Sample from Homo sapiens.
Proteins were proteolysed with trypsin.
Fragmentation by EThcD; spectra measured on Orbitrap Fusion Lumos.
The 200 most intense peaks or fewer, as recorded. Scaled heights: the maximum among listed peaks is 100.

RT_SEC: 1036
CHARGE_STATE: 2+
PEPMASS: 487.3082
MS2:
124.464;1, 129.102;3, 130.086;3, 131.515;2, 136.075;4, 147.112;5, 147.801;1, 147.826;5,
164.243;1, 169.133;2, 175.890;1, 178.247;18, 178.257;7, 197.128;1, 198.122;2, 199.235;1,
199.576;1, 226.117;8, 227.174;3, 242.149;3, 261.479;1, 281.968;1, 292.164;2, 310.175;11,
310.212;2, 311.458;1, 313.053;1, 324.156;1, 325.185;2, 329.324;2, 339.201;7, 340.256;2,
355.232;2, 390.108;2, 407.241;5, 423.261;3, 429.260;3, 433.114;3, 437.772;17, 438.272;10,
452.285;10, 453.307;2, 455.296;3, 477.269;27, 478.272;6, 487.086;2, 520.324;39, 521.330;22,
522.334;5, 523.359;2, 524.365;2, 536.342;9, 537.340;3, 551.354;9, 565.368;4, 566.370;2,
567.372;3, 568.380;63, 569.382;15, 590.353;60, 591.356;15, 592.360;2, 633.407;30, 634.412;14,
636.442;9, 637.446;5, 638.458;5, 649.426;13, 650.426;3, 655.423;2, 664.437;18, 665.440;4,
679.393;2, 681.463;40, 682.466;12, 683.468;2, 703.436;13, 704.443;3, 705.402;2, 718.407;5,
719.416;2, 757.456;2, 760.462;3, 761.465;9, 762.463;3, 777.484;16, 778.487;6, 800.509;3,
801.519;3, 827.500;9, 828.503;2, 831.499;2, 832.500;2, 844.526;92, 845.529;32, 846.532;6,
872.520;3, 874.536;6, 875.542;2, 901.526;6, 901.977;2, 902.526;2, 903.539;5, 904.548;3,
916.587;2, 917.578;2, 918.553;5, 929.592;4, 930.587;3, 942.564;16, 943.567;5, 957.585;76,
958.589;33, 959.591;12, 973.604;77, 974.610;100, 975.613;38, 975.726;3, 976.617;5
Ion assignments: {"147.112": "y1", "310.175": "y2", "423.261": "y3", "536.342": "y4", "407.241": "z3", "520.324": "z4", "242.149": "b2", "551.354": "b5", "664.437": "b6", "827.500": "b7", "455.296": "c4", "568.380": "c5", "681.463": "c6", "844.526": "c7", "129.102": "y1-H2O", "130.086": "y1-NH3", "292.164": "y2-H2O", "521.330": "z4+H", "567.372": "c5-H", "523.359": "a5", "636.442": "a6", "973.604": "parent", "169.133": "internal VP-CO", "197.128": "internal VP", "227.174": "internal LL", "310.212": "internal LVP", "136.075": "imm(Y)", "522.334": "z4+H M+1", "569.382": "c5 M+1", "637.446": "a6 M+1", "665.440": "b6 M+1", "682.466": "c6 M+1", "683.468": "c6 M+2", "828.503": "b7 M+1", "845.529": "c7 M+1", "846.532": "c7 M+2"}
Peptide: QLVPLLYK, 0.90
Modifications: none | Formula: C48H80N10O11 | Share of listed intensity explained: 42% | Bond coverage: 5 of 7 | Protein: Desert hedgehog protein (DHH, O43323) | Observed mass: 972.602 Da | Order not fixed by the main ion series: Q1-L2, V3-P4